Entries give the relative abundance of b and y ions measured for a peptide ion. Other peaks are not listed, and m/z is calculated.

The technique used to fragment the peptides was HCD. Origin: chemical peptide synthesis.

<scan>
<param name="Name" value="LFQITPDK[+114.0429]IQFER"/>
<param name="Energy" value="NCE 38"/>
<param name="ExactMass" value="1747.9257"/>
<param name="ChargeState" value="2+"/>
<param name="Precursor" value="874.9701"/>
<mz>175.119 261.160 304.162 389.218 451.230 573.799 579.289 692.373 934.510 1049.537 1146.590 1247.638 1360.722 1488.781</mz>
<int>16 24 3 30 5 12 10 9 42 10 100 40 21 7</int>
<annotation>"y1" "b2" "y2" "b3" "y3" "y8 2+" "y4" "y5" "y6" "y7" "y8" "y9" "y10" "y11"</annotation>
</scan>

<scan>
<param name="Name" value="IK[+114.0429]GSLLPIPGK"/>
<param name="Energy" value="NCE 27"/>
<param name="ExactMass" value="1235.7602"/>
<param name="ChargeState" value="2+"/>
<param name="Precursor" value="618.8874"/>
<mz>147.113 204.134 301.187 356.229 412.255 413.251 414.271 500.283 511.324 562.345 613.367 624.408 726.451 737.492 823.504 824.524 881.545 936.588</mz>
<int>12 3 100 20 3 2 2 2 20 25 8 4 27 2 7 6 53 48</int>
<annotation>"y1" "y2" "y3" "b2" "b7 2+" "b3" "y4" "b4" "y5" "y10 2+" "b5" "y6" "b6" "y7" "b7" "y8" "y9" "b8"</annotation>
</scan>

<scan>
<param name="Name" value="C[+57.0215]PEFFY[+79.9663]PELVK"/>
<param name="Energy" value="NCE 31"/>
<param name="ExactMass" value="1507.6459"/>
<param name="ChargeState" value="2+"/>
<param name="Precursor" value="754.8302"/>
<mz>147.113 246.181 258.091 359.265 387.133 488.233 534.202 561.767 585.361 674.815 681.270 828.390 924.300 975.459 1122.527 1150.395 1251.570 1263.479 1348.622</mz>
<int>43 29 31 17 100 16 21 14 90 58 10 65 31 93 93 21 29 6 8</int>
<annotation>"y1" "y2" "b2" "y3" "b3" "y7 2+" "b4" "y8 2+" "y5" "y10 2+" "b5" "y6" "b6" "y7" "y8" "b8" "y9" "b9" "y10"</annotation>
</scan>

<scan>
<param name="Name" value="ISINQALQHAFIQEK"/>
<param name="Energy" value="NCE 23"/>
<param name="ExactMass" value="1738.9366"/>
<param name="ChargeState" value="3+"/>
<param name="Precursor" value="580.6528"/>
<mz>147.113 201.123 276.155 314.207 404.214 428.250 436.735 500.764 503.277 517.298 538.796 556.309 557.306 592.825 627.346 656.854 664.366 713.875 735.404 770.418 813.934 872.462</mz>
<int>1 35 1 2 2 3 3 3 2 2 2 2 9 18 2 13 3 70 3 89 100 2</int>
<annotation>"y1" "b2" "y2" "b3" "y3" "b4" "y7 2+" "y8 2+" "b9 2+" "y4" "b10 2+" "b5" "y9 2+" "y10 2+" "b6" "y11 2+" "y5" "y12 2+" "y6" "y13 2+" "y14 2+" "y7"</annotation>
</scan>

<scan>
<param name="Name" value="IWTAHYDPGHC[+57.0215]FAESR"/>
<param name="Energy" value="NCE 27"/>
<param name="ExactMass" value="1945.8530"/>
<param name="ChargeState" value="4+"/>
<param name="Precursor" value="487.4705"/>
<mz>175.119 262.151 300.171 385.169 391.194 453.698 462.231 482.209 492.542 516.221 530.735 549.904 588.249 609.299 611.930 669.780 738.310 769.330 773.828 824.352 1060.463</mz>
<int>1 9 5 2 2 12 7 3 12 6 100 30 17 11 40 8 6 12 4 2 2</int>
<annotation>"y1" "y2" "b2" "y6 2+" "y3" "y7 2+" "y4" "y8 2+" "y12 3+" "y13 3+" "y9 2+" "y14 3+" "y10 2+" "y5" "y15 3+" "y11 2+" "y12 2+" "y6" "y13 2+" "y14 2+" "y9"</annotation>
</scan>

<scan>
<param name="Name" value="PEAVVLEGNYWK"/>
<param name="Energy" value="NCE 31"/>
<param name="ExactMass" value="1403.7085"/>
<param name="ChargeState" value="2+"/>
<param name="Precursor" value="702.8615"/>
<mz>147.113 227.103 298.140 333.192 397.208 496.277 609.361 610.298 667.320 738.403 796.362 909.446 1008.515 1072.531 1107.583 1178.620 1307.663</mz>
<int>6 74 100 19 48 19 4 5 27 2 25 44 49 2 18 30 11</int>
<annotation>"y1" "b2" "b3" "y2" "b4" "b5" "b6" "y4" "y5" "b7" "y6" "y7" "y8" "b10" "y9" "y10" "y11"</annotation>
</scan>

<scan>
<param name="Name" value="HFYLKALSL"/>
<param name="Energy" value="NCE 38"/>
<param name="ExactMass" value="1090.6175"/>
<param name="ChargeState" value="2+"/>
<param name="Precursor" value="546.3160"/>
<mz>110.071 132.102 219.134 285.135 380.711 437.253 448.198 531.350 561.282 644.434 689.377 760.414 807.497 873.498</mz>
<int>100 11 24 55 12 3 29 7 22 2 6 6 2 2</int>
<annotation>"imm H" "y1" "y2" "b2" "b6 2+" "b7 2+" "b3" "y5" "b4" "y6" "b5" "b6" "y7" "b7"</annotation>
</scan>

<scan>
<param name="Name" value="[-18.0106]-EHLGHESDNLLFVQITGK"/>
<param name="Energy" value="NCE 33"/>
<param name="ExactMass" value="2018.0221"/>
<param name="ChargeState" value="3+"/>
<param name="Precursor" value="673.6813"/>
<mz>147.113 204.134 249.098 305.182 323.200 343.156 362.182 386.672 396.734 418.266 419.204 444.186 501.207 546.325 556.263 557.749 614.291 645.393 685.305 772.337 792.461 887.364 905.545 1001.407 1018.630 1114.491 1227.575 1374.644</mz>
<int>6 13 25 37 1 3 9 4 2 22 3 18 100 23 12 32 4 33 12 3 62 12 21 61 1 27 6 1</int>
<annotation>"y1" "y2" "b2" "y3" "y6 2+" "b6 2+" "b3" "b7 2+" "y7 2+" "y4" "b4" "b8 2+" "b9 2+" "y5" "b5" "b10 2+" "b11 2+" "y6" "b6" "b7" "y7" "b8" "y8" "b9" "y9" "b10" "b11" "b12"</annotation>
</scan>

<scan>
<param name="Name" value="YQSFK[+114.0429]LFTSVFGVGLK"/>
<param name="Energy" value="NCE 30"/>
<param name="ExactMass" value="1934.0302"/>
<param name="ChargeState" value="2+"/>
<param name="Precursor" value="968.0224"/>
<mz>147.113 260.197 292.129 317.218 379.161 416.287 473.308 620.377 705.411 719.445 768.367 778.945 806.477 822.461 881.452 907.525 1028.520 1054.593 1167.677 1409.815 1556.884 1643.916</mz>
<int>12 6 42 38 21 11 26 26 15 11 22 19 17 22 18 57 12 100 74 25 10 28</int>
<annotation>"y1" "y2" "b2" "y3" "b3" "y4" "y5" "y6" "y12 2+" "y7" "b5" "y13 2+" "y8" "y14 2+" "b6" "y9" "b7" "y10" "y11" "y12" "y13" "y14"</annotation>
</scan>

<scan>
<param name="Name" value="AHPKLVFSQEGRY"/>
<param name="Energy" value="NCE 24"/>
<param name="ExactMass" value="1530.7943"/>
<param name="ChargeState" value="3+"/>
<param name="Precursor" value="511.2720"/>
<mz>182.081 209.103 323.705 326.656 370.172 395.204 397.240 440.756 443.706 504.785 524.246 569.306 613.830 646.404 652.305 662.356 739.337 793.472 886.405 985.474 1098.558</mz>
<int>2 55 2 1 2 6 5 2 3 2 10 1 3 3 7 100 11 2 7 2 4</int>
<annotation>"y1" "b2" "b6 2+" "y5 2+" "y6 2+" "y3" "b7 2+" "b8 2+" "y7 2+" "b9 2+" "y4" "b10 2+" "y10 2+" "b6" "y5" "y11 2+" "y6" "b7" "y7" "y8" "y9"</annotation>
</scan>

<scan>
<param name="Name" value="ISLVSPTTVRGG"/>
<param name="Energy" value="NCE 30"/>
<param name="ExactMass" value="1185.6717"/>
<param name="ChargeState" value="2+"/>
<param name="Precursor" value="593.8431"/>
<mz>201.123 289.162 314.207 344.193 387.709 413.276 489.278 500.308 590.326 687.378 774.410 873.479 986.563 1073.595</mz>
<int>21 2 17 9 9 6 2 3 3 61 100 37 12 11</int>
<annotation>"b2" "y3" "b3" "y7 2+" "y8 2+" "b4" "y5" "b5" "y6" "y7" "y8" "y9" "y10" "y11"</annotation>
</scan>